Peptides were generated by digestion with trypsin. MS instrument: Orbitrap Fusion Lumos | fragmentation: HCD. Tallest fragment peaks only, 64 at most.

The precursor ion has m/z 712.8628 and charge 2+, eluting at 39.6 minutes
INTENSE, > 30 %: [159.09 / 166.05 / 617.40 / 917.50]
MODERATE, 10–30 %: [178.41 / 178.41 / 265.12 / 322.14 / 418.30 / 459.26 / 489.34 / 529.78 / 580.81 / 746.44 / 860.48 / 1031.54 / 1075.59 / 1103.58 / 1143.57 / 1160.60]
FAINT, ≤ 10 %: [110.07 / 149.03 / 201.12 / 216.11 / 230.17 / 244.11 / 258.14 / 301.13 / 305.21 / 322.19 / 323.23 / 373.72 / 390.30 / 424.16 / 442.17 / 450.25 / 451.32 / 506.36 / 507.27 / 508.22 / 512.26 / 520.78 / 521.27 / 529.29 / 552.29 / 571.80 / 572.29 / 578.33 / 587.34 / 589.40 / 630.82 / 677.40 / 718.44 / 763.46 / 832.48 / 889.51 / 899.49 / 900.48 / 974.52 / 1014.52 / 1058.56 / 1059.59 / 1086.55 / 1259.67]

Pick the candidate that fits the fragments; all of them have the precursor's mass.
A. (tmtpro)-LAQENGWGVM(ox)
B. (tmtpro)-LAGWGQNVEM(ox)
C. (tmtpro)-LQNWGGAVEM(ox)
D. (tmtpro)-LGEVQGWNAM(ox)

Answer: A
The matched b and y ions number 13 for A, 6 for B, 4 for C and 3 for D.

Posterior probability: 99%
Explained peaks: 159.09 is W immonium, 166.05 is y_1, 201.12 is y_2-64, 216.11 is internal GW-28, 244.11 is internal GW, 258.14 is y_3-64, 265.12 is y_2, 301.13 is internal GWG, 305.21 is cleaved tag, 322.14 is y_3, 390.30 is a_1, 418.30 is b_1, 489.34 is b_2, 508.22 is y_4, 589.40 is a_3, 617.40 is b_3, 718.44 is a_4, 746.44 is b_4, 832.48 is a_5, 860.48 is b_5, 889.51 is a_6, 899.49 is b_6-18, 900.48 is b_6-17, 917.50 is b_6, 1075.59 is a_7, 1086.55 is b_7-17, 1103.58 is b_7, 1143.57 is b_8-17, 1160.60 is b_8, 1259.67 is b_9